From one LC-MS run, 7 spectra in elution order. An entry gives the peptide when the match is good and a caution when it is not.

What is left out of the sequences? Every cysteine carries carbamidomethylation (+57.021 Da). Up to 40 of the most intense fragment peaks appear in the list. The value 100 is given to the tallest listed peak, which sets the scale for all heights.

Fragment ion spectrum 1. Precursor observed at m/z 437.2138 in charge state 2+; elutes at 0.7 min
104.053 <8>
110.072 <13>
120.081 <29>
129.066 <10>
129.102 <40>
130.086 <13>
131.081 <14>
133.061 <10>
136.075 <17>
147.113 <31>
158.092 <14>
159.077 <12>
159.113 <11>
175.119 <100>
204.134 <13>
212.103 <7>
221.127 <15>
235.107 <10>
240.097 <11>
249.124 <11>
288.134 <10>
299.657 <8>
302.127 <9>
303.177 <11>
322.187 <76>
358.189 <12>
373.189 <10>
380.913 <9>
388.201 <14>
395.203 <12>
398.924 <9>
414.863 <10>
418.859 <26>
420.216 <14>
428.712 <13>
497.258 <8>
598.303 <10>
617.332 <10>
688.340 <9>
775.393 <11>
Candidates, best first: none found
Observed mass: 872.413 Da

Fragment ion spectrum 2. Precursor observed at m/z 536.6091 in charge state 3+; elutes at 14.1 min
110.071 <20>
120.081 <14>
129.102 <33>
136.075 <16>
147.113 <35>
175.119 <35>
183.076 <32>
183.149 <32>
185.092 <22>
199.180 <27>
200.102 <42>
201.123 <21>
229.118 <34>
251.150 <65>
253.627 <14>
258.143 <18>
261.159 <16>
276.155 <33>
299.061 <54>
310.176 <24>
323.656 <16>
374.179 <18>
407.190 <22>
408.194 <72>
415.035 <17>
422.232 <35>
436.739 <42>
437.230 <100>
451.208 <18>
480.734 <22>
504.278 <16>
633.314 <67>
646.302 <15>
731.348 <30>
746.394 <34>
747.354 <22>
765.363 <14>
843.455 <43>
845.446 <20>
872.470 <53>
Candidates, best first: unassigned
Observed mass: 1606.805 Da

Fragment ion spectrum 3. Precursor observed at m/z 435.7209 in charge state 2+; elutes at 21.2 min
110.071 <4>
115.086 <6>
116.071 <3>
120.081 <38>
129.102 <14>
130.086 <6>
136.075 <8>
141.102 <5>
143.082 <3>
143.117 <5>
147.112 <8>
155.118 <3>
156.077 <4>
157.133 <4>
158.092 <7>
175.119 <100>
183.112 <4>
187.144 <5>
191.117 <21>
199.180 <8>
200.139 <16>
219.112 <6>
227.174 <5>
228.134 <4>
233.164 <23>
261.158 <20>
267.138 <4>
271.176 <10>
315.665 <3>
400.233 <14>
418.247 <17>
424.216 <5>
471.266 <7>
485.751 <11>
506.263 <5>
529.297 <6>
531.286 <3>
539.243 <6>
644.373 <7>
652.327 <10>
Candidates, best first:
#1 AFLDYNK, probable, 90%
Monoisotopic mass: 869.4283 Da
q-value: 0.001
Observed mass: 869.427 Da
Assigned peaks: 120.081: immonium F | 191.117: a2 | 261.158: y2 | 129.102: y1-H2O | 652.327: y5 | 147.112: y1 | 136.075: immonium Y | 539.243: y4 | 219.112: b2 | 130.086: y1-NH3 | 424.216: y3

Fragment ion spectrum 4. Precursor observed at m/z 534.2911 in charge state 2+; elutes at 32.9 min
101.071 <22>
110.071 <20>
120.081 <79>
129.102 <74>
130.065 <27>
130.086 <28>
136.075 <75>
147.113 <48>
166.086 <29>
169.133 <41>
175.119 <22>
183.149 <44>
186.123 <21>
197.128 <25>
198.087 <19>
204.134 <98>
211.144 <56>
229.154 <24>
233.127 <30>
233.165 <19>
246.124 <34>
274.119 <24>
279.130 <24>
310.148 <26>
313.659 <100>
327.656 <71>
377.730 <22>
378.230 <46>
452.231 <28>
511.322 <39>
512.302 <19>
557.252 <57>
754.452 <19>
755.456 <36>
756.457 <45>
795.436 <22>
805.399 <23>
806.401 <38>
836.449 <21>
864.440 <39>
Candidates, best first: none found
Observed mass: 1066.568 Da

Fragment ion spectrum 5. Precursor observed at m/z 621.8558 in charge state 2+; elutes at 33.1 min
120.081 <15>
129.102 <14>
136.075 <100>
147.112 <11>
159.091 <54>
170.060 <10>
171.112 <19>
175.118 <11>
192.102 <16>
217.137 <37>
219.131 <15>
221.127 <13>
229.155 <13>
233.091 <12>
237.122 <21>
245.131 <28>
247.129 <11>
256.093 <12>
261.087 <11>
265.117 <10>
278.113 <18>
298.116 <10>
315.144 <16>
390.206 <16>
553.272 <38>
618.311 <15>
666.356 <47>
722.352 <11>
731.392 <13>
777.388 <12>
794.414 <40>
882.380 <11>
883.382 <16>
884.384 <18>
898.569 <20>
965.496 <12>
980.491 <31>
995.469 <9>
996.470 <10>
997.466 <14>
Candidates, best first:
#1 GESAPVTITVIR, possible, 55%
#2 other, possible, 45%
Observed mass: 1241.697 Da
Assigned peaks: 898.569: y8 | 256.093: b3-H2O | 175.118: y1
Probably mixed in: YTWQIYSQR (2+), giving 265.117: b2 | 553.272: y4 | 666.356: y5 | 794.414: y6 | 980.491: y7

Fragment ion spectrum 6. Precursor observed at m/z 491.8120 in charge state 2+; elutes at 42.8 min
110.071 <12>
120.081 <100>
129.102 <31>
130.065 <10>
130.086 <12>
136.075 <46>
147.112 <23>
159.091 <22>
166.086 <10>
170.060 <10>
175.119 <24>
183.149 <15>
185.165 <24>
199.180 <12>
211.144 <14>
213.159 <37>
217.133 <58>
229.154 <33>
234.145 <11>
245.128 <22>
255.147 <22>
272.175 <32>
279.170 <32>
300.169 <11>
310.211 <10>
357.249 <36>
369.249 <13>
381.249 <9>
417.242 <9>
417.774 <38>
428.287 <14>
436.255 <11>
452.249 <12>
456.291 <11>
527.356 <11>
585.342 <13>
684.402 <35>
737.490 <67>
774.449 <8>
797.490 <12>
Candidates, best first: no confident match
Observed mass: 981.609 Da

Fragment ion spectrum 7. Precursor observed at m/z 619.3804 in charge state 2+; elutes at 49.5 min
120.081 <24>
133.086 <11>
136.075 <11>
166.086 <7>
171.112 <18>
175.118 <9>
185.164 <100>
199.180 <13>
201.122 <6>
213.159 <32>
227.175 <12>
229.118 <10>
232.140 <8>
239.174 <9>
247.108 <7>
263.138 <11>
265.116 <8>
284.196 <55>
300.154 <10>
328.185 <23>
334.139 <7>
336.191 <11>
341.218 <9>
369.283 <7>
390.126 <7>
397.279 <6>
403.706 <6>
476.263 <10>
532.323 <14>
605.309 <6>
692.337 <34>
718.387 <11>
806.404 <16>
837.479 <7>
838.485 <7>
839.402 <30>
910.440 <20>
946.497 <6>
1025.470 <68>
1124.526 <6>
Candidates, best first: not identified
Observed mass: 1236.746 Da

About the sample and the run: Species sampled: Arabidopsis thaliana. Sample details: material: anthers; time: flower stage 12-15; genotype: QQS overexpression (35S:QQS-Flag); extract: anti-FLAG immunoprecipitation. The digest was prepared with trypsin. Tandem mass spectra were obtained on LTQ by means of HCD fragmentation.